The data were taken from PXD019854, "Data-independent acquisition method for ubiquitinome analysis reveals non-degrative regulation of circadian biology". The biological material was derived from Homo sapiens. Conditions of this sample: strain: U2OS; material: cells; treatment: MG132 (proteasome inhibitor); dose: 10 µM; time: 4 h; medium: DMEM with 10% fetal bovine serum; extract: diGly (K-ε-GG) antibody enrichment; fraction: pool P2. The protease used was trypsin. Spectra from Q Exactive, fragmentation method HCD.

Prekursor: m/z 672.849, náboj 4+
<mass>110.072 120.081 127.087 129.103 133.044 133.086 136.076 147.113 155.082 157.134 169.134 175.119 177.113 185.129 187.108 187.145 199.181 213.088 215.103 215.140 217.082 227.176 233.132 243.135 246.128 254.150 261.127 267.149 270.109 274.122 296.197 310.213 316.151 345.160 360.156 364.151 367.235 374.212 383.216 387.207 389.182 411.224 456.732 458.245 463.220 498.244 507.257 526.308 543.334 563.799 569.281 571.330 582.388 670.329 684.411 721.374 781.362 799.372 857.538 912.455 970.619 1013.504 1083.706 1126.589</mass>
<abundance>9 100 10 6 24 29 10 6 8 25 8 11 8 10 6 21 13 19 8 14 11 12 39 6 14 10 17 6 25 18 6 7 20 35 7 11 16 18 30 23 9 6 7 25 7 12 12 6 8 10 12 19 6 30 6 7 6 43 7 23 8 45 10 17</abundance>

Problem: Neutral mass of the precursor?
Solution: Using (m/z − 1.00728) × 4, the mass is 2687.367 Da.

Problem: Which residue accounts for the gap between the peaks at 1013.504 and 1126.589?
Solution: A residue mass of 113.084, that of leucine or isoleucine (L/I), matches the observed gap of 113.085.

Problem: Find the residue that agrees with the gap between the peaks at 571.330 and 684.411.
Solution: Spacing 113.081 -> leucine or isoleucine (L/I), residue mass 113.084.

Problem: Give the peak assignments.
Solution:
  110.07 imm. H
  120.08 imm. F
  127.09 internal GP-28
  133.04 imm. C(cam)
  155.08 internal GP
  157.13 a2
  175.12 y1
  185.13 b2
  187.11 internal DV-28
  187.15 internal IT-28
  199.18 internal LL-28
  213.09 internal PD
  215.10 internal DV
  215.14 internal IT
  217.08 internal TD
  227.18 internal LL
  243.14 internal IE
  246.13 internal LC(cam)-28
  270.11 internal GPD
  274.12 internal LC(cam)
  316.15 internal TDV
  345.16 b3
  360.16 internal PDF
  364.15 internal FTD
  383.22 y3
  387.21 internal LC(cam)L
  456.73 y8^2
  458.25 b4
  463.22 internal FTDV
  498.24 y4
  507.26 y9^2
  543.33 a5
  563.80 y10^2
  569.28 y5
  571.33 b5
  670.33 y6
  684.41 b6
  721.37 y13^2
  781.36 y7-18
  799.37 y7
  912.46 y8
  1013.50 y9
  1126.59 y10

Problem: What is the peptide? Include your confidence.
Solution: ALC(cam)LLLGPDFFTDVITIETADHAR (confidence 0.99)

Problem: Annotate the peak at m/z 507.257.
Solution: It is y9^2 at m/z 507.257: the last 9 residues (TIETADHAR), charge 2+.

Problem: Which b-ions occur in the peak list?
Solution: b2, b3, b4, b5 and b6.